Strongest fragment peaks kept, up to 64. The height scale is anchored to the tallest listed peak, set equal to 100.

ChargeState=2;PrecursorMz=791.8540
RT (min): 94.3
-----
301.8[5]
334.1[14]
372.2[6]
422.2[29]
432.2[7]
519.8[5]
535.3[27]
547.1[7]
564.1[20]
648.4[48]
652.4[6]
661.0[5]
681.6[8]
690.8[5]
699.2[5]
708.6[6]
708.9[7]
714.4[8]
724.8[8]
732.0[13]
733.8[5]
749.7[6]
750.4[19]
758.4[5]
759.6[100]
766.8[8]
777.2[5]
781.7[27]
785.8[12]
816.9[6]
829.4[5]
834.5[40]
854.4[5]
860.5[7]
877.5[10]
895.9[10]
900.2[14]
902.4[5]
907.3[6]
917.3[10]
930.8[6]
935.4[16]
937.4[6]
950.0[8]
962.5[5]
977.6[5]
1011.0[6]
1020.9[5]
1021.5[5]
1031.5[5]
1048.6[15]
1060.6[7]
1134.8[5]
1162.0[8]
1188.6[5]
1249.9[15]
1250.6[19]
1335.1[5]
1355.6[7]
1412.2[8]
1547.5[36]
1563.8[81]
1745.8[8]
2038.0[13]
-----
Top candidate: WM[Oxidation]DDGQSVLLC[Carbamidomethyl]DK
Match confidence: 80%
Competing matches: W[Oxidation]MDDGQSVLLC[Carbamidomethyl]DK (confidence 15%)
Same sequence; the site is what is uncertain.
Protein: AprA (aprA, A6YCU3) | Residues: 45-57 | Species: Desulfonema magnum | Observed mass: 1581.693 Da
Labelled peaks for the leading candidate:
m/z 422.2: y3
m/z 535.3: y4
m/z 648.4: y5
m/z 834.5: y7
m/z 962.5: y8
m/z 334.1: b2
m/z 564.1: b4
m/z 935.4: b8
m/z 1048.6: b9
m/z 432.2: b3-NH3
m/z 917.3: b8-H2O
m/z 1031.5: b9-NH3
m/z 907.3: a8

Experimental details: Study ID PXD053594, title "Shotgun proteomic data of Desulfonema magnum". Organism(s): Desulfonema magnum str. Montpellier. Sample details: material: cells; medium: butyrate; extract: whole-cell lysate, in-solution tryptic digest (shotgun). The digestion used trypsin. The instrument in this experiment was Bruker Daltonics amaZon series. Fragment masses are of low resolution, good to about 0.5 m/z.